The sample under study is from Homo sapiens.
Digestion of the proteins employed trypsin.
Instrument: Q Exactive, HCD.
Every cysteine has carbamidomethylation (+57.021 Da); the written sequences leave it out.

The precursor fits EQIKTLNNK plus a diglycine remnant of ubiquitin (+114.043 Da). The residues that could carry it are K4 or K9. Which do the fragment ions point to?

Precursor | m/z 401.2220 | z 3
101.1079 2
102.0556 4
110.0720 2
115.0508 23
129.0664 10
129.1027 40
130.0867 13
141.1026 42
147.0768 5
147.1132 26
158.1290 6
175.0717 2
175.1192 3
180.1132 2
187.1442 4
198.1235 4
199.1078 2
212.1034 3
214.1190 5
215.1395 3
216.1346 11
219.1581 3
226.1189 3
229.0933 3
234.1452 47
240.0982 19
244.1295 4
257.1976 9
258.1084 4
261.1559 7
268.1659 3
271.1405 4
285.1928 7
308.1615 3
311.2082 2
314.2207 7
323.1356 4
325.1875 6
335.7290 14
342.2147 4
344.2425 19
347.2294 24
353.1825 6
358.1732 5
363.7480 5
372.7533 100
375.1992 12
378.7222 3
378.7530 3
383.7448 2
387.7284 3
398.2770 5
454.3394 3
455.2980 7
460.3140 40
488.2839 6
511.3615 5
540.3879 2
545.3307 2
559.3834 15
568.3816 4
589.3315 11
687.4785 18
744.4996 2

The modification is assigned to K4: EQIK[GG]TLNNK. Compatible with y1 at 147.1132, y4 at 488.2839 and y5 at 589.3315: K4. Not compatible: K9.

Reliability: 0.99
Fragment matches: {"immonium K": 101.11, "a1": 102.06, "y1-H2O": 129.10, "y1-NH3": 130.09, "y1": 147.11, "b2-H2O": 240.10, "y2-NH3": 244.13, "b2": 258.11, "y2": 261.16, "b3-H2O": 353.18, "y3-NH3": 358.17, "y3": 375.20, "y4": 488.28, "y5": 589.33}